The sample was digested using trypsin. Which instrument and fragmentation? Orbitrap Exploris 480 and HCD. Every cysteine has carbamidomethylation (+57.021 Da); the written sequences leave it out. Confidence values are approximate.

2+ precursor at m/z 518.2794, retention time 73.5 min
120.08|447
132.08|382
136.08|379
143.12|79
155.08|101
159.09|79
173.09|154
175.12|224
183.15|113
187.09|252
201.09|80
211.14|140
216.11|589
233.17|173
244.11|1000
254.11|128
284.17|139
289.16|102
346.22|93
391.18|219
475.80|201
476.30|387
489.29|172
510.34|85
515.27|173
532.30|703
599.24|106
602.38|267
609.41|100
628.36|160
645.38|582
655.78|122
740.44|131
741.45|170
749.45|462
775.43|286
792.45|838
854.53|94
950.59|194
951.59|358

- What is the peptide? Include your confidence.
  GWFLWK(+43.01)R
Match probability: 90%

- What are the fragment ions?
  175.12 -> y1, 346.22 -> y2, 532.30 -> y3, 645.38 -> y4, 792.45 -> y5, 244.11 -> b2, 391.18 -> b3, 515.27 -> y3-17, 628.36 -> y4-17, 775.43 -> y5-17, 216.11 -> a2, 120.08 -> immonium F, 159.09 -> immonium W

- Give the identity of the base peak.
  The ion observed at m/z 244.11 is b2. It represents the first 2 residues (GW), charge 1+.